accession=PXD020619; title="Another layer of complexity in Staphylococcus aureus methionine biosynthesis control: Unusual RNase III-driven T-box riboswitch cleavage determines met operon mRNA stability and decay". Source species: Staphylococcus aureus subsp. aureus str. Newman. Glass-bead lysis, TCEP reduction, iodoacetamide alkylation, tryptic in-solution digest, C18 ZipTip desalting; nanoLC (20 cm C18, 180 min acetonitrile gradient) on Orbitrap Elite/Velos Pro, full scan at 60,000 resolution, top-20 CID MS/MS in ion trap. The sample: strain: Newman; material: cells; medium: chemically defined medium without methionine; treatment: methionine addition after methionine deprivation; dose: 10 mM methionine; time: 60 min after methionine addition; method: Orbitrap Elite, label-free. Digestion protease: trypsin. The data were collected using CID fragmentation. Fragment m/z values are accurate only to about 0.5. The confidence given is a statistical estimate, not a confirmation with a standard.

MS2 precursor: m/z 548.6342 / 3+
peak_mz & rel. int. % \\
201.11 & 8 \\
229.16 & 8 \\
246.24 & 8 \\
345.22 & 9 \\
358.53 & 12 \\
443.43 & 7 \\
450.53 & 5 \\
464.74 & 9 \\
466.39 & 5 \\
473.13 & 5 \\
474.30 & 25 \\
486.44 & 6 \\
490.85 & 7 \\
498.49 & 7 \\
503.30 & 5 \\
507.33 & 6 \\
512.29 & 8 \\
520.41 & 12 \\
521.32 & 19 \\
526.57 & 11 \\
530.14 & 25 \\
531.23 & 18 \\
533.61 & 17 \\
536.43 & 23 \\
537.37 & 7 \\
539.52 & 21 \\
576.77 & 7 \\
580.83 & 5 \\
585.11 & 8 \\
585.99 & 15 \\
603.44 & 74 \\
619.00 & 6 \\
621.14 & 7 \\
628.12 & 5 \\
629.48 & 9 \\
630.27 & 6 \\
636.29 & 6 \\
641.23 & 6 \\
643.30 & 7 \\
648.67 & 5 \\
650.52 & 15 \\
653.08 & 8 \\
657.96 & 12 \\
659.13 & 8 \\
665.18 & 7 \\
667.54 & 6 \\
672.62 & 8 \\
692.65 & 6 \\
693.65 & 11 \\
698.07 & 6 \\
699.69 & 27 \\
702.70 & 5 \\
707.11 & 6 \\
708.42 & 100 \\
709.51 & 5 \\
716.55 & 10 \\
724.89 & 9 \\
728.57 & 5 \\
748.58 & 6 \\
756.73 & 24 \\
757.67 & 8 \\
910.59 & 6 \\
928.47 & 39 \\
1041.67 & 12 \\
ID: DITIKEDLIEEVAR (99%)
Monoisotopic mass: 1642.8778 Da | Mass error: +1.8 ppm | Intensity explained: 45% | Order not shown by the fragments: D1-I2, K5-L8, A13-R14
Peak identities: 201.11 (a2), 246.24 (y2), 345.22 (y3), 443.43 (b4), 464.74 (b8++), 474.30 (y4), 521.32 (b9++), 585.99 (b10++), 603.44 (y5), 650.52 (b11++), 657.96 (y11++), 708.42 (y12++), 716.55 (y6), 910.59 (b8-H2O), 928.47 (b8), 1041.67 (b9)